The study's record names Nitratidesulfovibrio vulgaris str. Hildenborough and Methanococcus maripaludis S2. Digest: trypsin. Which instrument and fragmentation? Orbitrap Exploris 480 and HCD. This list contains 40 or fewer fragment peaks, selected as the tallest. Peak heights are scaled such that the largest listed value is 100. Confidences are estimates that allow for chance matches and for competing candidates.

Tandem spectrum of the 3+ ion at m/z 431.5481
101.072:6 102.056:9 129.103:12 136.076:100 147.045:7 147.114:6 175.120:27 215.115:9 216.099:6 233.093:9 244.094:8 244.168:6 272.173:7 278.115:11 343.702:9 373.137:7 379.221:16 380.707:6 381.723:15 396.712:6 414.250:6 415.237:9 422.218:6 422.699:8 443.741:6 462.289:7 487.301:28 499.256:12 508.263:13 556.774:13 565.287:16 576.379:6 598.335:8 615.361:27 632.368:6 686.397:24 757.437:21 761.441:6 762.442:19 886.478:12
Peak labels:
147.114,y1 +K
244.168,y2 +P
487.301,y4 +SR
615.361,y5 +Q
686.397,y6 +A
343.702,y6^2
757.437,y7 +A
379.221,y7^2
886.478,y8 +E
443.741,y8^2
508.263,y9^2 +E
565.287,y10^2 +N
278.115,b2 +YN
129.103,y1-H2O
598.335,y5-NH3
499.256,y9-H2O^2
556.774,y10-NH3^2
216.099,int. QS
244.094,int. NE
373.137,int. NEE
101.072,imm. Q
102.056,imm. E
136.076,imm. Y
Matches: {"YNEEAAQSRPK": "99%"}
PTMs: none
Matched intensity: 70%
Bonds covered: 9 of 10
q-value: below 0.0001
Organism: Nitratidesulfovibrio vulgaris
Stretches of unproven order: S8-R9